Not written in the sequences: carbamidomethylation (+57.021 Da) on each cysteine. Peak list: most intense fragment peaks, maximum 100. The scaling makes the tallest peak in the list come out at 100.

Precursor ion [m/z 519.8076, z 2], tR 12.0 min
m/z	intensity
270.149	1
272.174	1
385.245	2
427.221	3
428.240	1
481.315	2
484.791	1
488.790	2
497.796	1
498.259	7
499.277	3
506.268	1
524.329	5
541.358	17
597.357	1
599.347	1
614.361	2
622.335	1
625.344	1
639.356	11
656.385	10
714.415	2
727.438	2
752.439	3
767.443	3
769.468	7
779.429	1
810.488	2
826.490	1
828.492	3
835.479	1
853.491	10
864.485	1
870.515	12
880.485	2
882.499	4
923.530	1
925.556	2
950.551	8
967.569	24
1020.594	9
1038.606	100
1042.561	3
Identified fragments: 270.149 b3; 272.174 y2; 385.245 y6(2+); 427.221 internal PTID; 498.259 b5; 524.329 y4-NH3; 541.358 y4; 639.356 y5-NH3; 656.385 y5; 752.439 y6-NH3; 767.443 b7; 769.468 y6; 853.491 y7-NH3; 864.485 b8; 870.515 y7; 950.551 y8-NH3; 967.569 y8; 1038.606 precursor
Top hit: APTIDIRPR
Certainty: firm
Modified residues: none | Molecular formula: C45H79N15O13 | Intensity explained: 82% | Cleavages seen: 7 of 8 | Organism: Mus musculus

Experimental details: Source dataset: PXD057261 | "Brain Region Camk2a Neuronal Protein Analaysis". The biological source of the sample is Mus musculus. Camk2a+ excitatory neurons in mice were labelled in vivo with a cell-type-specific BONCAT tool (mutant PheRS expressed under Camk2a-Cre), brain regions were dissected, and labelled nascent proteins were enriched and analysed by LC-MS. These runs compare cortex from a BONCAT transgenic mouse with a wild-type background control to identify labelled neuronal proteins. Protein cleavage by trypsin. The peptides were measured on timsTOF Pro.